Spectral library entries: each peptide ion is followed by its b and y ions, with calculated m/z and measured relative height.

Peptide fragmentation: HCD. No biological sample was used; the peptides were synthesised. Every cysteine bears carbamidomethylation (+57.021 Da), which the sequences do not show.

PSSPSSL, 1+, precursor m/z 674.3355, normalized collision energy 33
132.102 = 2 <y_1>
185.092 = 45 <b_2>
219.134 = 15 <y_2>
272.124 = 36 <b_3>
306.166 = 11 <y_3>
369.177 = 2 <b_4>
403.219 = 100 <y_4>
456.209 = 6 <b_5>
490.251 = 27 <y_5>
543.241 = 5 <b_6>
577.283 = 2 <y_6>

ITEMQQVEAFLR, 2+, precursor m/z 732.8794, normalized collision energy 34
175.119 = 89 <y_1>
215.139 = 31 <b_2>
288.203 = 99 <y_2>
344.182 = 23 <b_3>
435.271 = 12 <y_3>
506.309 = 52 <y_4>
635.351 = 84 <y_5>
734.420 = 82 <y_6>
862.478 = 96 <y_7>
990.537 = 100 <y_8>
1121.577 = 72 <y_9>
1250.620 = 69 <y_10>
1351.667 = 39 <y_11>

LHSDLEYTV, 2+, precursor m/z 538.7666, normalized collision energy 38
110.071 = 45 <imm H>
118.086 = 47 <y_1>
219.134 = 76 <y_2>
251.150 = 100 <b_2>
338.182 = 18 <b_3>
453.209 = 57 <b_4>
566.293 = 42 <b_5>
695.336 = 80 <b_6>
858.399 = 13 <b_7>

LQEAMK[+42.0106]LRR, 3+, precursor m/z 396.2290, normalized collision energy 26
175.119 = 4 <y_1>
242.150 = 7 <b_2>
307.708 = 1 <y_4^2>
373.229 = 3 <y_5^2>
408.747 = 21 <y_6^2>
473.269 = 100 <y_7^2>
537.298 = 61 <y_8^2>

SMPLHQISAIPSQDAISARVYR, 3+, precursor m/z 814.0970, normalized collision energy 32
175.119 = 17 <y_1>
219.080 = 9 <b_2>
316.133 = 10 <b_3>
437.251 = 2 <y_3>
468.275 = 39 <y_8^2>
566.276 = 13 <b_5>
633.333 = 3 <y_11^2>
681.860 = 60 <y_12^2>
694.334 = 10 <b_6>
738.402 = 12 <y_13^2>
751.421 = 3 <y_6>
773.920 = 23 <y_14^2>
807.418 = 5 <b_7>
817.436 = 99 <y_15^2>
873.979 = 100 <y_16^2>
894.450 = 4 <b_8>
935.542 = 16 <y_8>
938.008 = 91 <y_17^2>
965.487 = 4 <b_9>
1006.537 = 41 <y_18^2>
1063.079 = 13 <y_19^2>
1078.571 = 6 <b_10>
1111.606 = 23 <y_20^2>
1362.712 = 13 <y_12>

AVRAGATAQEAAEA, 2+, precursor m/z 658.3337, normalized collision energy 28
219.098 = 14 <y_2>
290.135 = 10 <y_3>
349.701 = 2 <b_8^2>
361.172 = 4 <y_4>
398.251 = 3 <b_4>
413.730 = 20 <b_9^2>
478.251 = 100 <b_10^2>
490.214 = 2 <y_5>
513.770 = 80 <b_11^2>
526.310 = 7 <b_6>
549.289 = 23 <b_12^2>
613.810 = 7 <b_13^2>
627.357 = 6 <b_7>
698.394 = 10 <b_8>
826.453 = 13 <b_9>
955.496 = 14 <b_10>
1026.533 = 17 <b_11>
1097.570 = 20 <b_12>

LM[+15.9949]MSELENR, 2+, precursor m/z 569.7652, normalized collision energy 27
175.119 = 2 <y_1>
261.127 = 31 <b_2>
289.162 = 7 <y_2>
392.167 = 6 <b_3>
418.204 = 8 <y_3>
439.705 = 1 <y_7^2>
479.199 = 2 <b_4>
513.223 = 16 <y_8^2>
531.289 = 11 <y_4>
608.242 = 2 <b_5>
660.331 = 10 <y_5>
747.363 = 36 <y_6>
878.404 = 100 <y_7>
1025.439 = 6 <y_8>

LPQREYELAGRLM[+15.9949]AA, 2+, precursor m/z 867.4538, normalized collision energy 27
211.144 = 6 <b_2>
308.127 = 14 <y_3>
421.212 = 10 <y_4>
495.304 = 36 <b_4>
624.346 = 31 <b_5>
634.334 = 20 <y_6>
657.352 = 86 <b_11^2>
698.356 = 21 <y_12^2>
705.371 = 41 <y_7>
713.894 = 19 <b_12^2>
762.385 = 33 <y_13^2>
787.410 = 35 <b_6>
818.455 = 75 <y_8>
822.930 = 41 <b_14^2>
916.452 = 100 <b_7>
1029.536 = 13 <b_8>
1100.573 = 22 <b_9>
1110.561 = 28 <y_10>
1239.604 = 25 <y_11>

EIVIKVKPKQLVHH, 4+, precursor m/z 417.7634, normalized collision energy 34
156.077 = 100 <y_1>
243.134 = 4 <b_2>
253.148 = 2 <y_4^2>
293.136 = 19 <y_2>
317.177 = 1 <y_5^2>
381.224 = 2 <y_6^2>
392.204 = 12 <y_3>
405.256 = 6 <y_10^3>
429.751 = 20 <y_7^2>
442.950 = 10 <y_11^3>
475.973 = 7 <y_12^3>
493.798 = 14 <y_8^2>
504.992 = 1 <b_13^3>
505.288 = 12 <y_4>
518.350 = 1 <b_9^2>
543.333 = 16 <y_9^2>
607.380 = 36 <y_10^2>
633.347 = 6 <y_5>
663.922 = 8 <y_11^2>
761.442 = 3 <y_6>
858.494 = 24 <y_7>
986.589 = 3 <y_8>
1035.693 = 1 <b_9>
1085.658 = 2 <y_9>

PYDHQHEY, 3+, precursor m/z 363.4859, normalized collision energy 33
182.081 = 100 <y_1>
257.108 = 5 <b_4^2>
261.123 = 10 <b_2>
357.154 = 22 <y_5^2>
389.667 = 12 <b_6^2>
414.667 = 17 <y_6^2>
448.183 = 30 <y_3>
496.199 = 16 <y_7^2>
513.209 = 27 <b_4>
641.268 = 29 <b_5>
713.300 = 9 <y_5>
828.327 = 19 <y_6>

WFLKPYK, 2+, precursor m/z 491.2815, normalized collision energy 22
147.113 = 15 <y_1>
310.176 = 2 <y_2>
334.155 = 39 <b_2>
398.242 = 6 <y_6^2>
407.229 = 30 <y_3>
447.239 = 7 <b_3>
535.324 = 14 <y_4>
575.334 = 1 <b_4>
648.408 = 100 <y_5>
795.476 = 40 <y_6>
835.450 = 14 <b_6>

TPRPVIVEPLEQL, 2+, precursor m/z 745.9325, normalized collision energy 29
132.102 = 3 <y_1>
260.160 = 25 <y_2>
355.209 = 5 <b_3>
382.245 = 3 <b_7^2>
389.203 = 7 <y_3>
446.766 = 14 <b_8^2>
495.293 = 23 <b_9^2>
502.287 = 2 <y_4>
551.330 = 4 <b_5>
551.835 = 7 <b_10^2>
599.340 = 35 <y_5>
616.356 = 10 <b_11^2>
664.414 = 14 <b_6>
680.385 = 5 <b_12^2>
728.383 = 3 <y_6>
763.482 = 24 <b_7>
892.525 = 100 <b_8>
989.578 = 1 <b_9>
1102.662 = 29 <b_10>
1231.704 = 43 <b_11>

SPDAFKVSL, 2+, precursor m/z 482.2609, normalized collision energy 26
132.102 = 10 <y_1>
185.092 = 24 <b_2>
219.134 = 23 <y_2>
300.119 = 19 <b_3>
318.202 = 2 <y_3>
371.156 = 11 <b_4>
373.198 = 4 <b_7^2>
416.714 = 5 <b_8^2>
438.745 = 100 <y_8^2>
446.297 = 11 <y_4>
518.225 = 5 <b_5>
593.366 = 24 <y_5>
646.320 = 5 <b_6>
664.403 = 20 <y_6>
745.388 = 15 <b_7>
779.430 = 44 <y_7>
832.420 = 9 <b_8>
876.483 = 3 <y_8>